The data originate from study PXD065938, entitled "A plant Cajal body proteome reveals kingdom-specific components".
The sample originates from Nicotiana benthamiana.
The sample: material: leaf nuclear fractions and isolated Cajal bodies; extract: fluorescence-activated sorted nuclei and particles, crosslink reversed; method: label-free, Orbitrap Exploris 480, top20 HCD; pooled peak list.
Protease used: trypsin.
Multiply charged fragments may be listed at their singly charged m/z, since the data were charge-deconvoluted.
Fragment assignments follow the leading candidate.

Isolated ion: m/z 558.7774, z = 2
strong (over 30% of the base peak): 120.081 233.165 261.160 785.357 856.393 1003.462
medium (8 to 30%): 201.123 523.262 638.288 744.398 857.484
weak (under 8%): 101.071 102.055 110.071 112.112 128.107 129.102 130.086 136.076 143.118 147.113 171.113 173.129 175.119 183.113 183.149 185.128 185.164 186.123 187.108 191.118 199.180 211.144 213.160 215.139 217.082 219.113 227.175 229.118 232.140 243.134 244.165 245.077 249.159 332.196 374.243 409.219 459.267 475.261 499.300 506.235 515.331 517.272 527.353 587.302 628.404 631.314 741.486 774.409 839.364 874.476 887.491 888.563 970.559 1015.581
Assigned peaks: 175.119 y1+ +R; 409.219 y3+ +FS; 523.262 y4+ +N; 638.288 y5+ +D; 785.357 y6+ +F; 856.393 y7+ +A; 1003.462 y8+ +F; 261.160 b2+ +IF; 332.196 b3+ +A; 506.235 y4-NH3+; 839.364 y7-NH3+; 233.165 a2+; 191.118 internal FA-CO; 219.113 internal FA; 120.081 immonium F
Sequence: IFAFDNFSR (99%)
Molecular formula: C53H73N13O14
Calculated mass: 1115.5400 Da
Mass error: +0.2 ppm
Share of listed intensity explained: 76%
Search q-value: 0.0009
Neutral mass: 1115.540 Da